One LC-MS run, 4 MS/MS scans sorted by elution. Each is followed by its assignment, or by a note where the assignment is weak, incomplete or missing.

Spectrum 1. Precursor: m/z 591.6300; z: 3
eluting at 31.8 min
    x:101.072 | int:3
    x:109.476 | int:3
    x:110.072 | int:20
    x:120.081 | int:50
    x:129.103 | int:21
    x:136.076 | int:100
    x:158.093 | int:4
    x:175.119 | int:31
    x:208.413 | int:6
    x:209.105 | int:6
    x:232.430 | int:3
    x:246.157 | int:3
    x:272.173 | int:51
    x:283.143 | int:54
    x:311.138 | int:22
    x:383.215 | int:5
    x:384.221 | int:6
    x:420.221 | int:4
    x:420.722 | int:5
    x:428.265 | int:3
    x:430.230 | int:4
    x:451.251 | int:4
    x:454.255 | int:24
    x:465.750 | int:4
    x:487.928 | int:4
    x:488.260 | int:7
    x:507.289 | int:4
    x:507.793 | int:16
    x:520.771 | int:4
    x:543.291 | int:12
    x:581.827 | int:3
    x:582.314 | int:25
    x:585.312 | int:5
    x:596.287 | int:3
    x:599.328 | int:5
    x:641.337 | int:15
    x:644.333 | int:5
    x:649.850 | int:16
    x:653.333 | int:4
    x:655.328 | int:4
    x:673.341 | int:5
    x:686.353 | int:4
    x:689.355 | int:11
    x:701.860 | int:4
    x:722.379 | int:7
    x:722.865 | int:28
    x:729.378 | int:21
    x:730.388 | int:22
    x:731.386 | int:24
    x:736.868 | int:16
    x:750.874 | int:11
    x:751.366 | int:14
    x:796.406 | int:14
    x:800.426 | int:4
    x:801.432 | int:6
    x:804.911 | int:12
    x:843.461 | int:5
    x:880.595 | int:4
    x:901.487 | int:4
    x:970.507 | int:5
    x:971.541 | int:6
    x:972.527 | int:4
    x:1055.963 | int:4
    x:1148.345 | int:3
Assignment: YFYTSVSRPGRGEPR isolated at M+1
Assignment confidence: 80%
Precursor neutral mass: 1771.868 Da (M+1 peak)
Peak labels:
    x:101.072 | int:3 | annotation:?
    x:109.476 | int:3 | annotation:?
    x:110.072 | int:20 | annotation:?
    x:120.081 | int:50 | annotation:imm F
    x:129.103 | int:21 | annotation:?
    x:136.076 | int:100 | annotation:imm Y
    x:158.093 | int:4 | annotation:y_1-NH3
    x:175.119 | int:31 | annotation:y_1
    x:208.413 | int:6 | annotation:?
    x:209.105 | int:6 | annotation:?
    x:232.430 | int:3 | annotation:?
    x:246.157 | int:3 | annotation:?
    x:272.173 | int:51 | annotation:y_2
    x:283.143 | int:54 | annotation:a_2
    x:311.138 | int:22 | annotation:b_2
    x:383.215 | int:5 | annotation:?
    x:384.221 | int:6 | annotation:?
    x:420.221 | int:4 | annotation:?
    x:420.722 | int:5 | annotation:?
    x:428.265 | int:3 | annotation:?
    x:430.230 | int:4 | annotation:?
    x:451.251 | int:4 | annotation:?
    x:454.255 | int:24 | annotation:y_8-NH3++
    x:465.750 | int:4 | annotation:?
    x:487.928 | int:4 | annotation:y_13+++
    x:488.260 | int:7 | annotation:y_13+++ isotope
    x:507.289 | int:4 | annotation:?
    x:507.793 | int:16 | annotation:?
    x:520.771 | int:4 | annotation:?
    x:543.291 | int:12 | annotation:?
    x:581.827 | int:3 | annotation:?
    x:582.314 | int:25 | annotation:?
    x:585.312 | int:5 | annotation:?
    x:596.287 | int:3 | annotation:?
    x:599.328 | int:5 | annotation:y_11++
    x:641.337 | int:15 | annotation:y_12-NH3++
    x:644.333 | int:5 | annotation:?
    x:649.850 | int:16 | annotation:y_12++
    x:653.333 | int:4 | annotation:?
    x:655.328 | int:4 | annotation:?
    x:673.341 | int:5 | annotation:?
    x:686.353 | int:4 | annotation:b_12++
    x:689.355 | int:11 | annotation:?
    x:701.860 | int:4 | annotation:?
    x:722.379 | int:7 | annotation:y_13-H2O++
    x:722.865 | int:28 | annotation:y_13-NH3++
    x:729.378 | int:21 | annotation:?
    x:730.388 | int:22 | annotation:?
    x:731.386 | int:24 | annotation:y_13++
    x:736.868 | int:16 | annotation:?
    x:750.874 | int:11 | annotation:b_13++
    x:751.366 | int:14 | annotation:?
    x:796.406 | int:14 | annotation:y_14-NH3++
    x:800.426 | int:4 | annotation:?
    x:801.432 | int:6 | annotation:?
    x:804.911 | int:12 | annotation:y_14++
    x:843.461 | int:5 | annotation:?
    x:880.595 | int:4 | annotation:?
    x:901.487 | int:4 | annotation:?
    x:970.507 | int:5 | annotation:?
    x:971.541 | int:6 | annotation:?
    x:972.527 | int:4 | annotation:?
    x:1055.963 | int:4 | annotation:?
    x:1148.345 | int:3 | annotation:?

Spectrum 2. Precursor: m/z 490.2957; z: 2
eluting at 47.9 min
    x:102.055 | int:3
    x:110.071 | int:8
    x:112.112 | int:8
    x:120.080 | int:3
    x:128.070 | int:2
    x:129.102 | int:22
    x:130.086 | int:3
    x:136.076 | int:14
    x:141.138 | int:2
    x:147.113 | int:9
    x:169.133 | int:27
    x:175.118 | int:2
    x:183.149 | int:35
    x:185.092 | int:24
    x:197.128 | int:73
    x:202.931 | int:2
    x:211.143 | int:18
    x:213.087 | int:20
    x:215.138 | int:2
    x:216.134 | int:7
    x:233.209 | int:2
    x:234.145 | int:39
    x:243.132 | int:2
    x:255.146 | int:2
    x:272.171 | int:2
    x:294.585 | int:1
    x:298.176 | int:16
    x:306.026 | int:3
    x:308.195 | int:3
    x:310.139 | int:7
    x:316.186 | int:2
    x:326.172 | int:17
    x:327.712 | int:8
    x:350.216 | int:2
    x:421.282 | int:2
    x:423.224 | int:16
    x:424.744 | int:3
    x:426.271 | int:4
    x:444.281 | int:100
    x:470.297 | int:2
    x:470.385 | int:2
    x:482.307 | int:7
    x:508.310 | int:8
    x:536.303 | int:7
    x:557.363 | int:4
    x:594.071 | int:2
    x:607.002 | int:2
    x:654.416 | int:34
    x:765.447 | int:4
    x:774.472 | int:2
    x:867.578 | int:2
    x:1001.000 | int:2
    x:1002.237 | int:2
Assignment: [+26.0157]-LGEPIPISK
Assignment confidence: 90%
Monoisotopic mass: 978.5750 Da | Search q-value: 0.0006 | Source protein: Fumarylacetoacetase (FAH, P16930) | Precursor neutral mass: 978.577 Da
Peak labels:
    x:102.055 | int:3 | annotation:imm E
    x:110.071 | int:8 | annotation:?
    x:112.112 | int:8 | annotation:a_1
    x:120.080 | int:3 | annotation:?
    x:128.070 | int:2 | annotation:?
    x:129.102 | int:22 | annotation:y_1-H2O
    x:130.086 | int:3 | annotation:y_1-NH3
    x:136.076 | int:14 | annotation:?
    x:141.138 | int:2 | annotation:?
    x:147.113 | int:9 | annotation:y_1
    x:169.133 | int:27 | annotation:a_2
    x:175.118 | int:2 | annotation:?
    x:183.149 | int:35 | annotation:internal PI-CO
    x:185.092 | int:24 | annotation:?
    x:197.128 | int:73 | annotation:b_2
    x:202.931 | int:2 | annotation:?
    x:211.143 | int:18 | annotation:internal PI
    x:213.087 | int:20 | annotation:?
    x:215.138 | int:2 | annotation:?
    x:216.134 | int:7 | annotation:y_2-H2O
    x:233.209 | int:2 | annotation:?
    x:234.145 | int:39 | annotation:y_2
    x:243.132 | int:2 | annotation:?
    x:255.146 | int:2 | annotation:?
    x:272.171 | int:2 | annotation:?
    x:294.585 | int:1 | annotation:?
    x:298.176 | int:16 | annotation:a_3
    x:306.026 | int:3 | annotation:?
    x:308.195 | int:3 | annotation:internal PIP
    x:310.139 | int:7 | annotation:?
    x:316.186 | int:2 | annotation:?
    x:326.172 | int:17 | annotation:b_3
    x:327.712 | int:8 | annotation:y_6++
    x:350.216 | int:2 | annotation:?
    x:421.282 | int:2 | annotation:internal PIPI
    x:423.224 | int:16 | annotation:b_4
    x:424.744 | int:3 | annotation:?
    x:426.271 | int:4 | annotation:y_4-H2O
    x:444.281 | int:100 | annotation:y_4
    x:470.297 | int:2 | annotation:?
    x:470.385 | int:2 | annotation:?
    x:482.307 | int:7 | annotation:?
    x:508.310 | int:8 | annotation:a_5
    x:536.303 | int:7 | annotation:b_5
    x:557.363 | int:4 | annotation:y_5
    x:594.071 | int:2 | annotation:?
    x:607.002 | int:2 | annotation:?
    x:654.416 | int:34 | annotation:y_6
    x:765.447 | int:4 | annotation:y_7-H2O
    x:774.472 | int:2 | annotation:?
    x:867.578 | int:2 | annotation:?
    x:1001.000 | int:2 | annotation:?
    x:1002.237 | int:2 | annotation:?

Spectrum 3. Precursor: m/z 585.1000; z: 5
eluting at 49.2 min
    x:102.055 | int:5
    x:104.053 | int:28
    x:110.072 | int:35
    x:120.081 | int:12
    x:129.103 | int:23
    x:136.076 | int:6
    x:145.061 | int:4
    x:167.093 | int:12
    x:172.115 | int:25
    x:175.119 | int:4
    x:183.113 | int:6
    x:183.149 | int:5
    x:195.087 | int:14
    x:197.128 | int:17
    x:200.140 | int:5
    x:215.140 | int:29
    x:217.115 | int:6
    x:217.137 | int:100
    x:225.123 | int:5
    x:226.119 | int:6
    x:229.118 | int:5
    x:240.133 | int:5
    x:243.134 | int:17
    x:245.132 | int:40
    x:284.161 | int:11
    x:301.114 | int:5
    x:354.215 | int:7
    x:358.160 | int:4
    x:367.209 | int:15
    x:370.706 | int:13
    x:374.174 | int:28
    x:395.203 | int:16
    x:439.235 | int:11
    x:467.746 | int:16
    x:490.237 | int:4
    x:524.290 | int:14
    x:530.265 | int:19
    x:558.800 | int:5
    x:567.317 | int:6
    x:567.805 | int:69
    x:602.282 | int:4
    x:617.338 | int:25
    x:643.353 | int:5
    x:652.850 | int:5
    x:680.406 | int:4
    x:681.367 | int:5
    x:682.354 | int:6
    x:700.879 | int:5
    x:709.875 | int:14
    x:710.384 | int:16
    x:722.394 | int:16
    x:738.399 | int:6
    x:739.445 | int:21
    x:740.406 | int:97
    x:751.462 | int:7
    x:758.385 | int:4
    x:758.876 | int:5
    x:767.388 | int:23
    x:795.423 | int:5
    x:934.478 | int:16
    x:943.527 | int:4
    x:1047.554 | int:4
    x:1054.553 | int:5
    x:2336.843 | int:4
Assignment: IVFLHNDRYIEFHSQSGFYYKTR isolated at M+1
Assignment confidence: 60%
Precursor neutral mass: 2920.464 Da (M+1 peak)
Peak labels:
    x:102.055 | int:5 | annotation:imm E
    x:104.053 | int:28 | annotation:?
    x:110.072 | int:35 | annotation:imm H
    x:120.081 | int:12 | annotation:imm F
    x:129.103 | int:23 | annotation:?
    x:136.076 | int:6 | annotation:imm Y
    x:145.061 | int:4 | annotation:?
    x:167.093 | int:12 | annotation:?
    x:172.115 | int:25 | annotation:?
    x:175.119 | int:4 | annotation:y_1
    x:183.113 | int:6 | annotation:?
    x:183.149 | int:5 | annotation:?
    x:195.087 | int:14 | annotation:?
    x:197.128 | int:17 | annotation:?
    x:200.140 | int:5 | annotation:?
    x:215.140 | int:29 | annotation:?
    x:217.115 | int:6 | annotation:?
    x:217.137 | int:100 | annotation:?
    x:225.123 | int:5 | annotation:?
    x:226.119 | int:6 | annotation:?
    x:229.118 | int:5 | annotation:?
    x:240.133 | int:5 | annotation:?
    x:243.134 | int:17 | annotation:?
    x:245.132 | int:40 | annotation:?
    x:284.161 | int:11 | annotation:y_4++
    x:301.114 | int:5 | annotation:?
    x:354.215 | int:7 | annotation:?
    x:358.160 | int:4 | annotation:?
    x:367.209 | int:15 | annotation:?
    x:370.706 | int:13 | annotation:?
    x:374.174 | int:28 | annotation:?
    x:395.203 | int:16 | annotation:?
    x:439.235 | int:11 | annotation:y_6++
    x:467.746 | int:16 | annotation:y_7++
    x:490.237 | int:4 | annotation:?
    x:524.290 | int:14 | annotation:?
    x:530.265 | int:19 | annotation:?
    x:558.800 | int:5 | annotation:?
    x:567.317 | int:6 | annotation:y_4
    x:567.805 | int:69 | annotation:?
    x:602.282 | int:4 | annotation:?
    x:617.338 | int:25 | annotation:?
    x:643.353 | int:5 | annotation:?
    x:652.850 | int:5 | annotation:?
    x:680.406 | int:4 | annotation:?
    x:681.367 | int:5 | annotation:?
    x:682.354 | int:6 | annotation:?
    x:700.879 | int:5 | annotation:b_11++
    x:709.875 | int:14 | annotation:?
    x:710.384 | int:16 | annotation:?
    x:722.394 | int:16 | annotation:?
    x:738.399 | int:6 | annotation:?
    x:739.445 | int:21 | annotation:?
    x:740.406 | int:97 | annotation:?
    x:751.462 | int:7 | annotation:?
    x:758.385 | int:4 | annotation:?
    x:758.876 | int:5 | annotation:?
    x:767.388 | int:23 | annotation:?
    x:795.423 | int:5 | annotation:?
    x:934.478 | int:16 | annotation:y_7
    x:943.527 | int:4 | annotation:?
    x:1047.554 | int:4 | annotation:?
    x:1054.553 | int:5 | annotation:?
    x:2336.843 | int:4 | annotation:?

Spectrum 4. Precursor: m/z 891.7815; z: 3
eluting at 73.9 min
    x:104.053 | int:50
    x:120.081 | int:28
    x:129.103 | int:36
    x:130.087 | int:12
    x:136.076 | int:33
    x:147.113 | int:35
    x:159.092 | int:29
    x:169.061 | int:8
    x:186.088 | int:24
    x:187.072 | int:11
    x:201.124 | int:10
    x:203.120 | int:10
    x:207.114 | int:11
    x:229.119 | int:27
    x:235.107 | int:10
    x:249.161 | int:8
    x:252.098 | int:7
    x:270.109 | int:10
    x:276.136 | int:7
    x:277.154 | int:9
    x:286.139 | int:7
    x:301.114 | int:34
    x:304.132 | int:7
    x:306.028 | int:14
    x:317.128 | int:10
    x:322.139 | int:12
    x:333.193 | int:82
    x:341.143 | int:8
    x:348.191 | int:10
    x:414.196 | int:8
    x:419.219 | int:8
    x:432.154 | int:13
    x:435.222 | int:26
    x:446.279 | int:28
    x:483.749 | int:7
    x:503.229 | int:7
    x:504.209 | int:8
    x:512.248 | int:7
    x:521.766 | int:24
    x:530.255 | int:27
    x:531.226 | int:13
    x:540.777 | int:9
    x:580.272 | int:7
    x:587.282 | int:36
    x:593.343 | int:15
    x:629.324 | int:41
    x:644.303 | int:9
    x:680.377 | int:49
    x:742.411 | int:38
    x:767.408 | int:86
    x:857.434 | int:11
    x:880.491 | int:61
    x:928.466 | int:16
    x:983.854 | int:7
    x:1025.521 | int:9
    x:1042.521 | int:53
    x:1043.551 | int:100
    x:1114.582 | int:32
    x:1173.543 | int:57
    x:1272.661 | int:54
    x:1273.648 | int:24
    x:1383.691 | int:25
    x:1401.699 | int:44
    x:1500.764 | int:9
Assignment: TGK[+58.0055]GQVIDANMVEGTAYLSSFLWK
Assignment confidence: 70%
Precursor neutral mass: 2672.323 Da
Peak labels:
    x:104.053 | int:50 | annotation:imm M
    x:120.081 | int:28 | annotation:imm F
    x:129.103 | int:36 | annotation:y_1-H2O
    x:130.087 | int:12 | annotation:y_1-NH3
    x:136.076 | int:33 | annotation:imm Y
    x:147.113 | int:35 | annotation:y_1
    x:159.092 | int:29 | annotation:imm W
    x:169.061 | int:8 | annotation:?
    x:186.088 | int:24 | annotation:internal GQ
    x:187.072 | int:11 | annotation:internal DA
    x:201.124 | int:10 | annotation:internal LS
    x:203.120 | int:10 | annotation:?
    x:207.114 | int:11 | annotation:internal AY-CO
    x:229.119 | int:27 | annotation:internal ID
    x:235.107 | int:10 | annotation:internal AY
    x:249.161 | int:8 | annotation:internal YL-CO
    x:252.098 | int:7 | annotation:?
    x:270.109 | int:10 | annotation:?
    x:276.136 | int:7 | annotation:?
    x:277.154 | int:9 | annotation:internal YL
    x:286.139 | int:7 | annotation:internal VEG
    x:301.114 | int:34 | annotation:internal DAN
    x:304.132 | int:7 | annotation:?
    x:306.028 | int:14 | annotation:?
    x:317.128 | int:10 | annotation:internal ANM
    x:322.139 | int:12 | annotation:internal SSF
    x:333.193 | int:82 | annotation:y_2
    x:341.143 | int:8 | annotation:?
    x:348.191 | int:10 | annotation:internal AYL
    x:414.196 | int:8 | annotation:internal IDAN
    x:419.219 | int:8 | annotation:?
    x:432.154 | int:13 | annotation:internal DANM
    x:435.222 | int:26 | annotation:internal AYLS
    x:446.279 | int:28 | annotation:y_3
    x:483.749 | int:7 | annotation:?
    x:503.229 | int:7 | annotation:?
    x:504.209 | int:8 | annotation:?
    x:512.248 | int:7 | annotation:b_5-H2O
    x:521.766 | int:24 | annotation:b_10++
    x:530.255 | int:27 | annotation:b_5
    x:531.226 | int:13 | annotation:?
    x:540.777 | int:9 | annotation:?
    x:580.272 | int:7 | annotation:?
    x:587.282 | int:36 | annotation:b_11++
    x:593.343 | int:15 | annotation:y_4
    x:629.324 | int:41 | annotation:b_6
    x:644.303 | int:9 | annotation:?
    x:680.377 | int:49 | annotation:y_5
    x:742.411 | int:38 | annotation:b_7
    x:767.408 | int:86 | annotation:y_6
    x:857.434 | int:11 | annotation:b_8
    x:880.491 | int:61 | annotation:y_7
    x:928.466 | int:16 | annotation:b_9
    x:983.854 | int:7 | annotation:?
    x:1025.521 | int:9 | annotation:?
    x:1042.521 | int:53 | annotation:b_10
    x:1043.551 | int:100 | annotation:y_8
    x:1114.582 | int:32 | annotation:y_9
    x:1173.543 | int:57 | annotation:b_11
    x:1272.661 | int:54 | annotation:y_11
    x:1273.648 | int:24 | annotation:?
    x:1383.691 | int:25 | annotation:y_12-H2O
    x:1401.699 | int:44 | annotation:y_12
    x:1500.764 | int:9 | annotation:y_13

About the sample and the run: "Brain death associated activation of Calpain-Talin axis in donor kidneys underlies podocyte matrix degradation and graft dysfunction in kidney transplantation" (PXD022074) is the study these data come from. Species of origin: Homo sapiens. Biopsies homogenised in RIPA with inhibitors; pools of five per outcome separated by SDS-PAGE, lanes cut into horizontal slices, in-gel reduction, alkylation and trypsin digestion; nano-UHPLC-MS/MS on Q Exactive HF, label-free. Sample details: run type: fraction series; material: kidney cortex biopsy, pooled; fraction: gel slice 15. For digestion, trypsin was used. Run on Q Exactive HF.